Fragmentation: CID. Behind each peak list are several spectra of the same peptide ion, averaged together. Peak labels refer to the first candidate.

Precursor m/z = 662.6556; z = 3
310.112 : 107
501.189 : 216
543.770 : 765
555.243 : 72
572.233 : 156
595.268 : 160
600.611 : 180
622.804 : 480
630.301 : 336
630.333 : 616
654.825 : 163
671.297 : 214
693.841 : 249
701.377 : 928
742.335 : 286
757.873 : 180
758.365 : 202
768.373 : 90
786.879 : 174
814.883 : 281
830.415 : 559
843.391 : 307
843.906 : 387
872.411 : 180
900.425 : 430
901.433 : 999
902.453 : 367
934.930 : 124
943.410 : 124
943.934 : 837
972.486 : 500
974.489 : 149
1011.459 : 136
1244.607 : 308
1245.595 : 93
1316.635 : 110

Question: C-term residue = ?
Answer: It is lysine (K).

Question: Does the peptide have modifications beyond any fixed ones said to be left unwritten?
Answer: No, there is none to report.

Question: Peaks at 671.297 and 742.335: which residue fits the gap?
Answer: The residue matching the gap of 71.038 is alanine (A), residue mass 71.037.

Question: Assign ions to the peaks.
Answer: 630.333 is y5, 701.377 is y6 +A, 830.415 is y7 +E, 901.433 is y8 +A, 972.486 is y9 +A, 1244.607 is y13, 622.804 is y13 2+, 693.841 is y15 2+ +AA, 757.873 is y17 2+ +GA, 814.883 is y19 2+ +GG, 843.391 is y20 2+ +G, 900.425 is y22 2+ +GG, 600.611 is y22 3+, 943.934 is y23 2+ +S, 671.297 is b10, 742.335 is b11 +A, 943.410 is b14 +SGG, 934.930 is y23-H2O 2+, 758.365 is y17 2+ iso1, 843.906 is y20 2+ iso1, 1245.595 is y13 iso1

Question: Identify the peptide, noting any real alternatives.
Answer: {"VSGGGGGGAAASGGAAAEAPKEEK": "99%"}